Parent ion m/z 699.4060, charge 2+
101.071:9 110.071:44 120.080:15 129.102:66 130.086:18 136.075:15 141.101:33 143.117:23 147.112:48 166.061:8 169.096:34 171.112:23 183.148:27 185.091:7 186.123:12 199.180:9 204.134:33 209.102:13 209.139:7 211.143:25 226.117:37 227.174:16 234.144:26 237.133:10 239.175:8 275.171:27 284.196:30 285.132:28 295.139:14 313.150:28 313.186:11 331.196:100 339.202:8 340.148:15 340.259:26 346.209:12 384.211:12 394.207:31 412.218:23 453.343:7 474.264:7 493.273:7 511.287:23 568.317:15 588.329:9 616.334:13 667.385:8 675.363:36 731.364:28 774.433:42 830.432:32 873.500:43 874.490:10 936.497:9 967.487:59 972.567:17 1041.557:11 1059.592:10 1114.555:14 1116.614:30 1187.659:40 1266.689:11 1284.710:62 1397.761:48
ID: IPAGSVVVSGSLPSK
Reliability: high
Formula: C62H108N16O20
Error: +3.5 ppm
Share of listed intensity explained: 49%
Neutral mass: 1396.797 Da
Residues whose order the peaks leave open: G10-L12
Labelled peaks:
147.11  y1+
234.14  y2+
331.20  y3+
588.33  y6+
675.36  y7+
774.43  y8+
873.50  y9+
972.57  y10+
1059.59  y11+
1116.61  y12+
1187.66  y13+
1284.71  y14+
211.14  b2+
339.20  b4+
129.10  y1-H2O+
130.09  y1-NH3+
313.19  y3-H2O+
1266.69  y14-H2O+
183.15  a2+
226.12  PAG internal
313.15  PAGS internal
412.22  PAGSV internal
511.29  PAGSVV internal

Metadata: Enzymatic digestion was performed using trypsin. Source instrument: Q Exactive. These are deconvoluted peaks, so an ion of higher charge, the precursor included, can appear at its 1+ m/z.